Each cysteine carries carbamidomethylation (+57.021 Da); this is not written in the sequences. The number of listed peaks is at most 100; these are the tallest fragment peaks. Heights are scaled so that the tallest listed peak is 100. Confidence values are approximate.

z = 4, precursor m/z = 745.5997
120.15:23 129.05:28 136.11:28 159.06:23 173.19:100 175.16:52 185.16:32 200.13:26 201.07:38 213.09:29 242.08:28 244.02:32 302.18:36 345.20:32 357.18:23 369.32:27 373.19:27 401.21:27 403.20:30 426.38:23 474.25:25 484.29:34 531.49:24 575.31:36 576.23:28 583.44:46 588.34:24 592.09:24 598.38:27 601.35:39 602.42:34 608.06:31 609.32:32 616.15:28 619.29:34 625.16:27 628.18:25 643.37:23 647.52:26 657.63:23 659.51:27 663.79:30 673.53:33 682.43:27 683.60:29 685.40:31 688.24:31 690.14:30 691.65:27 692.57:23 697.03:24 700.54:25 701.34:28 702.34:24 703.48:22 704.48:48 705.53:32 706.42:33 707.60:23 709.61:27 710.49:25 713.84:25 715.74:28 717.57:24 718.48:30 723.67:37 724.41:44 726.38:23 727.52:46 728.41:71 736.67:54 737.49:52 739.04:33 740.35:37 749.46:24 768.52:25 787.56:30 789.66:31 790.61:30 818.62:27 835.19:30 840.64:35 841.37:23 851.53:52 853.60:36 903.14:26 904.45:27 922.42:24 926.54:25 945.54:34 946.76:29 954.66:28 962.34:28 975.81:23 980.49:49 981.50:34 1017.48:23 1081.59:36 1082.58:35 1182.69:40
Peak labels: 175.16 y1 | 345.20 y3 | 474.25 y4 | 575.31 y5 | 704.48 y6 | 851.53 y7 | 426.38 y7(2+) | 980.49 y8 | 1081.59 y9 | 1182.69 y10 | 592.09 y10(2+) | 691.65 y12(2+) | 954.66 y17(2+) | 201.07 b2 | 601.35 b6 | 700.54 b7 | 685.40 b13(2+) | 749.46 b14(2+) | 682.43 b7-H2O | 173.19 a2 | 981.50 y8+i
Possible sequences:
#1 TVDEGVVEENPSLQTAQTTEM[Oxidation]ETEGLR 0.99
Mods: oxidation on M21 | Matched intensity: 25% | Cleavages seen: 16 of 26 | Protein's organism: Toxoplasma gondii | Precursor neutral mass: 2978.370 Da | Order not shown by the fragments: T1-V2, D3-V6, E8-N10, P11-L13, A16-Q17, G25-L26

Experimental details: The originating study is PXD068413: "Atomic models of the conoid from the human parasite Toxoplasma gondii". The origin of the sample is Toxoplasma gondii. The sample was digested using trypsin. Which instrument? Orbitrap Eclipse. Fragments were measured at unit resolution, so match them within 0.5 m/z.